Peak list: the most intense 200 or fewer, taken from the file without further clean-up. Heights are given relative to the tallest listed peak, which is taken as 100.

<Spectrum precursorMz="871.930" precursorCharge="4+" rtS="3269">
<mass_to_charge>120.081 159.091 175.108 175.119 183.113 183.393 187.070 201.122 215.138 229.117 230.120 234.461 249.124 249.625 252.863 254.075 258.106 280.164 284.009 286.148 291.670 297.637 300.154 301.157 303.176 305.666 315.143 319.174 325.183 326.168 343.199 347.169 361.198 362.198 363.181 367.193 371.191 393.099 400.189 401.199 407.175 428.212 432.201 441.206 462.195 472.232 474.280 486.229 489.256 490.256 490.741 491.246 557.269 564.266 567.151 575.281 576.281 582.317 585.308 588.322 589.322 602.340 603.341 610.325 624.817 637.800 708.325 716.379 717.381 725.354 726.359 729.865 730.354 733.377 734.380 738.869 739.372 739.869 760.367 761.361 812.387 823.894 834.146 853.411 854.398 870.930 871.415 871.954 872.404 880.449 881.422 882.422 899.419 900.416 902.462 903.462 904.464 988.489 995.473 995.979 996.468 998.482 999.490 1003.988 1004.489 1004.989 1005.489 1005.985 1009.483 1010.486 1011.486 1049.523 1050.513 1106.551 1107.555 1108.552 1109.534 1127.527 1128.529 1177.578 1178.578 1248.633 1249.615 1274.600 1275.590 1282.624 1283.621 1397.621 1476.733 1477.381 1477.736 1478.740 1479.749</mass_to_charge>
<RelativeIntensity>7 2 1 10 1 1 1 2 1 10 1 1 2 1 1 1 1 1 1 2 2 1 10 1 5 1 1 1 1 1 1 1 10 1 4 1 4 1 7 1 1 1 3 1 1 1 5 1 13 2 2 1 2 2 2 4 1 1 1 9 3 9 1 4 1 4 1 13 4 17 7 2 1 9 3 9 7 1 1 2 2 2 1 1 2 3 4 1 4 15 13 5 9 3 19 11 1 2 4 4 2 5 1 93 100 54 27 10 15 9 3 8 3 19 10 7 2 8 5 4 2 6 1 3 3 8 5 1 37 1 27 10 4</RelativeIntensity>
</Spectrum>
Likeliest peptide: LSEDEN[+0.9840]FLLLFRRENPLDSSVEFMQIWR, probability 0.45; alternatively LSEDENFLLLFRREN[+0.9840]PLDSSVEFMQIWR, probability 0.40; alternatively other, probability 0.15
Protein match: Secretagogin (SCGN, O76038)
Measured neutral mass: 3483.691 Da
Explained peaks, assuming the first: y1 at 175.119, y2 at 361.198, y3 at 474.280, y4 at 602.340, y5 at 733.377, y5^2+ at 367.193, y6 at 880.449, y7 at 1009.483, y10 at 1282.624, y16^2+ at 1003.988, b2 at 201.122, y4-NH3 at 585.308, y9-H2O at 1177.578, y16-NH3^2+ at 995.473, b2-H2O at 183.113, internal NPL at 325.183, internal PLD at 326.168, internal FMQ at 407.175, internal FRRE at 589.322, immonium F at 120.081, immonium W at 159.091, y2 iso1 at 362.198, y4 iso1 at 603.341, y5 iso1 at 734.380, y16-NH3^2+ iso1 at 995.979, y16^2+ iso1 at 1004.489, y16^2+ iso2 at 1004.989, y16^2+ iso3 at 1005.489, y7 iso1 at 1010.486, y7 iso2 at 1011.486, y9-H2O iso1 at 1178.578, y10 iso1 at 1283.621

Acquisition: The biological material was derived from Homo sapiens. Dissociation method: HCD.